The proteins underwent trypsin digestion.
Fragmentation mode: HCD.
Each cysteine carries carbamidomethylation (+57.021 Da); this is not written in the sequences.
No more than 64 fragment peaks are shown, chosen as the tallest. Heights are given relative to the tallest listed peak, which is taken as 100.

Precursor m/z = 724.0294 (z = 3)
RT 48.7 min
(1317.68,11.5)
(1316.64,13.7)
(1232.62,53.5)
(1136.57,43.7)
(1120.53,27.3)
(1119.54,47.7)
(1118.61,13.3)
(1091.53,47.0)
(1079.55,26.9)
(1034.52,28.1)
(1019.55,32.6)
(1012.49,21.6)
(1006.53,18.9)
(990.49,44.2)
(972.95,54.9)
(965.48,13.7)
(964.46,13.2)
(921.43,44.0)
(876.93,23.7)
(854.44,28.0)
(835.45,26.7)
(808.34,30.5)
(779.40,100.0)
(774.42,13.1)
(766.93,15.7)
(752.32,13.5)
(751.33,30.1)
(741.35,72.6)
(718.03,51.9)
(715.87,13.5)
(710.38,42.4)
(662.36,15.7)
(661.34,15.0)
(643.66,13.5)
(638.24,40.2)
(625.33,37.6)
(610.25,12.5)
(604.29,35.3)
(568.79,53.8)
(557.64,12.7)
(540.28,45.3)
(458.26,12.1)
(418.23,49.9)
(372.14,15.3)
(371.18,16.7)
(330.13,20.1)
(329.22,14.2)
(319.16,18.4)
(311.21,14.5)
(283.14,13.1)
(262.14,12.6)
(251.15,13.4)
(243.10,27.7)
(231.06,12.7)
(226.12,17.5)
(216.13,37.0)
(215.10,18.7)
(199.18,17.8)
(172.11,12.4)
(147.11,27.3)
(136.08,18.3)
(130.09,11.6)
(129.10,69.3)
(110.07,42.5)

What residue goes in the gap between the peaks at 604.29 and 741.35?
The distance between the peaks is 137.06, which fits the residue mass of histidine (H), 137.06.

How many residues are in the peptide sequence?
Its length is 20 residues.

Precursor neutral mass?
The expression (m/z − 1.00728) × 3 evaluates to 2169.066 Da.

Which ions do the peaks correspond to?
147.11 is y1 +K; 262.14 is y2 +D; 319.16 is y3 +G; 418.23 is y4 +V; 604.29 is y6 +AD; 741.35 is y7 +H; 371.18 is y7++; 854.44 is y8 +L; 1079.55 is y10 +PQ; 540.28 is y10++; 1136.57 is y11 +G; 568.79 is y11++; 625.33 is y12++ +L; 710.38 is y14++ +GI; 766.93 is y15++ +L; 835.45 is y16++ +H; 243.10 is b2 +(ac)-AE; 372.14 is b3 +E; 638.24 is b5 +EH; 751.33 is b6 +L; 808.34 is b7 +G; 921.43 is b8 +I; 1034.52 is b9 +L; 1091.53 is b10 +G; 1316.64 is b12 +PQ; 876.93 is b16++; 1012.49 is b19++ +VGD; 129.10 is y1-H2O; 130.09 is y1-NH3; 965.48 is y9-NH3; 1119.54 is y11-NH3; 1232.62 is y12-NH3; 215.10 is a2; 610.25 is a5; 718.03 is precursor-H2O+++; 226.12 is int. PQ; 251.15 is int. HL; 283.14 is int. GPQ; 110.07 is H immonium

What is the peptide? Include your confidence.
(ac)-AEEEHLGILGPQLHADVGDK [confident, 99%]

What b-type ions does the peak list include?
b2, b3, b5, b6, b7, b8, b9, b10, b12, b16 and b19.

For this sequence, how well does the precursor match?
With a calculated m/z of 724.0307, the error comes to -1.8 ppm.